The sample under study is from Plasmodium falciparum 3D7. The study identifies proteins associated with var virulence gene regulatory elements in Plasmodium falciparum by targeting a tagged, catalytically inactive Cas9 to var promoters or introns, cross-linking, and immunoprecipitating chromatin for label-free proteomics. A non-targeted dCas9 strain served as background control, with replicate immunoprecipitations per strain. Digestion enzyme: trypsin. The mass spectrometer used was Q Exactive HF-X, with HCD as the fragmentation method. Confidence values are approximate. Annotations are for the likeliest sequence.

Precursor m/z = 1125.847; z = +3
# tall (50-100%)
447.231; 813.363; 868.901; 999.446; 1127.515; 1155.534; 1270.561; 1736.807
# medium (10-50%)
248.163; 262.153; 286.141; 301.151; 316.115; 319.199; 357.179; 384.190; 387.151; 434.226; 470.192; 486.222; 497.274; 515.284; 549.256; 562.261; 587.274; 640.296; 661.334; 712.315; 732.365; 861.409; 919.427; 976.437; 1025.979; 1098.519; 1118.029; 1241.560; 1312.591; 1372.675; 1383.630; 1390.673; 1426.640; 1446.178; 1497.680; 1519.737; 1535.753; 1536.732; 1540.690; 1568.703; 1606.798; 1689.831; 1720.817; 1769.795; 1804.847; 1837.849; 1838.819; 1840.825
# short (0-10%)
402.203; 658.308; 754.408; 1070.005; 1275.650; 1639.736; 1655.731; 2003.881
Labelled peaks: 248.16 = y2 | 319.20 = y3 | 434.23 = y4 | 549.26 = y5 | 712.32 = y6 | 813.36 = y7 | 999.45 = y8 | 1098.52 = y9 | 1155.53 = y10 | 1270.56 = y11 | 1426.64 = y13 | 1540.69 = y14 | 1655.73 = y15 | 1769.80 = y16 | 1840.83 = y17 | 2003.88 = y18 | 286.14 = b3 | 357.18 = b4 | 486.22 = b5 | 587.27 = b6 | 658.31 = b7 | 1372.68 = b13 | 1535.75 = b14 | 1606.80 = b15 | 1720.82 = b16 | 1536.73 = y28-H2O²⁺ | 640.30 = b7-H2O | 316.12 = internal DAE
First choice: AVDAETAEKAFKQ(-17.03)YANDNGVDGVWTYDDATK, probability 0.30